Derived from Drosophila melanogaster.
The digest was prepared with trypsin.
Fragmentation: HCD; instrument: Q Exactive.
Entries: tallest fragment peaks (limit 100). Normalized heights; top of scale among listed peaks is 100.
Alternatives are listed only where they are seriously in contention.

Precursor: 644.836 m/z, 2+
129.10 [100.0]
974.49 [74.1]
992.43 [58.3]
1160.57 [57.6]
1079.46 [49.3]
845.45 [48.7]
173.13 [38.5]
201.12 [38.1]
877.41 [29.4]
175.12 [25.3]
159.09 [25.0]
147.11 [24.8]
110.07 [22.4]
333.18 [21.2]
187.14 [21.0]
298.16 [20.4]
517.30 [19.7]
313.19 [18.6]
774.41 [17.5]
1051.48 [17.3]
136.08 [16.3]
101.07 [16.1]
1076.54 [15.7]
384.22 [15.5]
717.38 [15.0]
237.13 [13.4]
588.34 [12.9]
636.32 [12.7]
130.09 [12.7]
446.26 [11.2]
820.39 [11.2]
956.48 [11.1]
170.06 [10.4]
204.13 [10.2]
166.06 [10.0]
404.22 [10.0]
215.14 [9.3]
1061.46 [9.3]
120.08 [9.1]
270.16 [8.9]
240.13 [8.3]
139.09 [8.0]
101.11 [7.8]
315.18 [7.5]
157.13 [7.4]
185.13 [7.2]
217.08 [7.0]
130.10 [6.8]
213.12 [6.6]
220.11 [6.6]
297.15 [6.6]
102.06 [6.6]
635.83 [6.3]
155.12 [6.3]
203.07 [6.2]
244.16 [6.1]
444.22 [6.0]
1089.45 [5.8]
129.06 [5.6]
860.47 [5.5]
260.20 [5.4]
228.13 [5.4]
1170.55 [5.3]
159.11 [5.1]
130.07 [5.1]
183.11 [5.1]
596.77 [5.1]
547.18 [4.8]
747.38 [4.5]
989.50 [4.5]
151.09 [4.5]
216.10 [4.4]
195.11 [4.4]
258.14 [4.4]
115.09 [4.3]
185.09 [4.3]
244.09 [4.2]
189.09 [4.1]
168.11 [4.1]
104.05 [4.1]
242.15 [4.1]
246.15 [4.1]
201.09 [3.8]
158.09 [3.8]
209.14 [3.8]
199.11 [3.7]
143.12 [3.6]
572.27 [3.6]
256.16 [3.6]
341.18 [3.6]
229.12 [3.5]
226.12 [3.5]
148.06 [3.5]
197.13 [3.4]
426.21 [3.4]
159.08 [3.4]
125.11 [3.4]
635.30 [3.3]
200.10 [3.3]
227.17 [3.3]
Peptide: KWEAEQLASAR (99%)
Mods: none; Calculated monoisotopic mass: 1287.6571 Da; Bond coverage: 9 of 10; Neutral mass: 1287.657 Da; Order taken from the database: E5-Q6
Marked peaks:
m/z 175.12: y1
m/z 246.15: y2
m/z 404.22: y4
m/z 517.30: y5
m/z 774.41: y7
m/z 845.45: y8
m/z 974.49: y9
m/z 1160.57: y10
m/z 315.18: b2
m/z 444.22: b3
m/z 956.48: b8
m/z 158.09: y1-NH3
m/z 572.27: y10-NH3²⁺
m/z 298.16: b2-NH3
m/z 426.21: b3-H2O
m/z 101.11: a1
m/z 635.83: prec-H2O²⁺
m/z 636.32: prec-NH3²⁺
m/z 313.19: QLA internal
m/z 101.07: imm. Q
m/z 102.06: imm. E
m/z 159.09: imm. W